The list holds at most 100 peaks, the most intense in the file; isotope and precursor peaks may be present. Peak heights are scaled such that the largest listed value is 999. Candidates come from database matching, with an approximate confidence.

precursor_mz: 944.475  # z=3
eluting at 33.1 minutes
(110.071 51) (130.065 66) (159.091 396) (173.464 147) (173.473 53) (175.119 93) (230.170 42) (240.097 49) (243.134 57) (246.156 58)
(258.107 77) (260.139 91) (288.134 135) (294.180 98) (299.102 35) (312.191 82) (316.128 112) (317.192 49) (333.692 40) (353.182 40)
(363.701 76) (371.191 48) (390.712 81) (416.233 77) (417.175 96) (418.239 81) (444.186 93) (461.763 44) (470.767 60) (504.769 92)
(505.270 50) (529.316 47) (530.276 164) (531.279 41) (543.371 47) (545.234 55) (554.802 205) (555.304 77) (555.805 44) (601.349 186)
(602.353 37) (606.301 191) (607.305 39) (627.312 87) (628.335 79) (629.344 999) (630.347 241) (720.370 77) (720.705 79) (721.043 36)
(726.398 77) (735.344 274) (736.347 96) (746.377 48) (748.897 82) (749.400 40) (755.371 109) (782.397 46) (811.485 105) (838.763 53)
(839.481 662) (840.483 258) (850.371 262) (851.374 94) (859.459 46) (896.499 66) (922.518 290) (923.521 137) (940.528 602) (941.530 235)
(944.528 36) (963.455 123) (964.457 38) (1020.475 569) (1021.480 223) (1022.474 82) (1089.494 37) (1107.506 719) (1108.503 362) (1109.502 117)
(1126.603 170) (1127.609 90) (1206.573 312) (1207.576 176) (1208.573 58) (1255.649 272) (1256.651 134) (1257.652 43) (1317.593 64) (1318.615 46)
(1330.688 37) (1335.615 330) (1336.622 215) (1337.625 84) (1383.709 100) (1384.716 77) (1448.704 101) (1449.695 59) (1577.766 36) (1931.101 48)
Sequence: [+229.1629]-ADNVPITWEQIEVSGLDEGMTAAR (99%)
Chemical formula: C119[13C]4H196N31[15N]O42S; Calculated monoisotopic mass: 2830.4010 Da; Share of listed intensity explained: 84%; Bond coverage: 21 of 23; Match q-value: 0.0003; Protein's organism: Chaetomium thermophilum; Stretches of unproven order: A1-D2, G19-M20
Peak annotations: b(4) 629.344 | y(11) 1107.506 | b(6) 839.481 | b(7) 940.528 | y(10) 1020.475 | Imm-W 159.091 | y(11) isotope 1108.503 | y(13) 1335.615 | y(12) 1206.573 | b(7)-H2O 922.518 | y(7) 735.344 | b(9) 1255.649 | y(8) 850.371 | b(6) isotope 840.483 | b(4) isotope 630.347 | b(7) isotope 941.530 | y(10) isotope 1021.480 | y(13) isotope 1336.622 | y(6) 606.301 | a(4) 601.349 | y(12) isotope 1207.576 | b(8) 1126.603 | b(3) 530.276 | b(7)-H2O isotope 923.521 | internal TW 288.134 | b(9) isotope 1256.651 | y(9) 963.455 | y(11) 2nd isotope 1109.502 | internal WE 316.128 | internal PITWEQ 755.371 | a(6) 811.485 | y(14) 1448.704 | b(10) 1383.709 | internal PIT-H2O 294.180 | y(7) isotope 736.347 | y(8)-NH3++ 417.175 | y(8) isotope 851.374 | y(1) 175.119 | internal WEQ 444.186 | internal TW-CO 260.139 | b(8) isotope 1127.609 | internal PITWE 627.312 | y(13) 2nd isotope 1337.625 | y(10) 2nd isotope 1022.474 | internal PIT 312.191 | y(4) 418.239 | internal EQ 258.107 | b(10) isotope 1384.716 | b(5) 726.398 | b(2) 416.233 | y(2) 246.156 | y(12) 2nd isotope 1208.573 | internal IE 243.134 | internal TWEQ 545.234 | internal EQ-H2O 240.097 | y(3) 317.192 | internal EQI 371.191 | b(9) 2nd isotope 1257.652 | tag ion 230.170 | b(3) isotope 531.279 | internal EQI-H2O 353.182 | y(6) isotope 607.305 | y(9) isotope 964.457 | y(11)-H2O 1089.494 | a(4) isotope 602.353

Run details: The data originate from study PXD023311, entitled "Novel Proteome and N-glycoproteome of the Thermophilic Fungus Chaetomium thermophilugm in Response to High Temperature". Species: Thermochaetoides thermophila. Recorded for this sample: strain: CGMCC 3.17990; material: mycelium; medium: CCM medium; time: 3 days growth; temperature: 30, 50 and 55 °C mixed in one TMT set; fraction: 11. Proteins were cut into peptides with trypsin. Mass spectrometer Q Exactive Plus, fragmentation HCD.